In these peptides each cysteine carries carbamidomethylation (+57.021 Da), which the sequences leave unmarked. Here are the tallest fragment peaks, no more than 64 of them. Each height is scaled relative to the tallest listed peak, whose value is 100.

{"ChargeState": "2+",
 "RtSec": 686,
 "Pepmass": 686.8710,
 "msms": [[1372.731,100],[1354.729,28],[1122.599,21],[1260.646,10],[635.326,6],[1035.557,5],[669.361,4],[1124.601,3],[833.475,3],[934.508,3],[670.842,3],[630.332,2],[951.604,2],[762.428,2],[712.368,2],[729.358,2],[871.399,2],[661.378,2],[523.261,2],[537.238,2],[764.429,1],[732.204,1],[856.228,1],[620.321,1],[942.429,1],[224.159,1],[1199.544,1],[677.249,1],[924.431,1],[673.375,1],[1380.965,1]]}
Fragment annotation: 661.38 [y7], 762.43 [y8], 833.48 [y9], 934.51 [y10], 1035.56 [y11], 1122.60 [y12], 630.33 [y13++], 712.37 [b7], 1372.73 [p]
First choice: LHSTTATSVTGGLK
ID confidence: very strong
Elemental formula: C58H101N17O21
Monoisotopic mass: 1371.7358 Da
Precursor error: -6.1 ppm
Share of listed intensity explained: 65%
Bond coverage: 7 of 13
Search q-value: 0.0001
Source protein: AMP-dependent synthetase/ligase domain-containing protein (PDIGIT_LOCUS3020, A0A9W4XFN7)
Residues: 389-402
Precursor neutral mass: 1371.727 Da

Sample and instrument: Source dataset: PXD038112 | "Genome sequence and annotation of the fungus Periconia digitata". This sample is of Periconia digitata origin. Conditions of this sample: strain: Y3 (CNCM I-4278); material: mycelium. For digestion, trypsin was used. The spectra were recorded on timsTOF Pro.